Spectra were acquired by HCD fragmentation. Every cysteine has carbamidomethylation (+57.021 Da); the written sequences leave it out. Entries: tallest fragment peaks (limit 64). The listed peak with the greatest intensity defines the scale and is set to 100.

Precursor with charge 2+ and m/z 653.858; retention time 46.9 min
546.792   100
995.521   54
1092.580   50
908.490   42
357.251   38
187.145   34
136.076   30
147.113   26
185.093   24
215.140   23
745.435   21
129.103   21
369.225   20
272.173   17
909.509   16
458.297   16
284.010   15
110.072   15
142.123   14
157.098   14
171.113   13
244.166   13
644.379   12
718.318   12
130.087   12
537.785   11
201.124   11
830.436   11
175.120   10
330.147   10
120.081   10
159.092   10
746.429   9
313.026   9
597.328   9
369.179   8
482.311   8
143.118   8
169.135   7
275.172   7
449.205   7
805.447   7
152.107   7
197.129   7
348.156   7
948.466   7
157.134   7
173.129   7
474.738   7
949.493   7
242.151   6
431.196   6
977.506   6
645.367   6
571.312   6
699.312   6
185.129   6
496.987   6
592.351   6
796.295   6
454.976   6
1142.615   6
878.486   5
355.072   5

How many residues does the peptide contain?
It contains 11 residues.

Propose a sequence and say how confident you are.
LTPSYTWTPLK
How sure: 99%

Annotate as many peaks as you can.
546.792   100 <y9²⁺>
995.521   54 <y8>
1092.580   50 <y9>
908.490   42 <y7>
357.251   38 <y3>
187.145   34 <a2>
136.076   30 <imm Y>
147.113   26 <y1>
185.093   24 <internal PS>
215.140   23 <b2>
745.435   21 <?>
129.103   21 <y1-H2O>
369.225   20 <?>
272.173   17 <?>
909.509   16 <?>
458.297   16 <y4>
284.010   15 <?>
110.072   15 <?>
142.123   14 <?>
157.098   14 <internal PS-CO>
171.113   13 <?>
244.166   13 <?>
644.379   12 <y5>
718.318   12 <?>
130.087   12 <y1-NH3>
537.785   11 <y9-H2O²⁺>
201.124   11 <?>
830.436   11 <?>
175.120   10 <?>
330.147   10 <internal PSY-H2O>
120.081   10 <?>
159.092   10 <imm W>
746.429   9 <?>
313.026   9 <?>
597.328   9 <?>
369.179   8 <?>
482.311   8 <?>
143.118   8 <?>
169.135   7 <?>
275.172   7 <?>
449.205   7 <internal TPSY>
805.447   7 <?>
152.107   7 <?>
197.129   7 <b2-H2O>
348.156   7 <internal PSY>
948.466   7 <?>
157.134   7 <?>
173.129   7 <?>
474.738   7 <?>
949.493   7 <?>
242.151   6 <?>
431.196   6 <?>
977.506   6 <y8-H2O>
645.367   6 <?>
571.312   6 <?>
699.312   6 <?>
185.129   6 <?>
496.987   6 <?>
592.351   6 <?>
796.295   6 <?>
454.976   6 <?>
1142.615   6 <?>
878.486   5 <?>
355.072   5 <?>

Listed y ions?
y1, y3, y4, y5, y7, y8 and y9.

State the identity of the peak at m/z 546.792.
It is y9²⁺ at m/z 546.792: the last 9 residues (PSYTWTPLK), charge 2+.

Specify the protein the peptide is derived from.
Disks large-associated protein 5 (DLGAP5, Q15398), residues 337 to 347.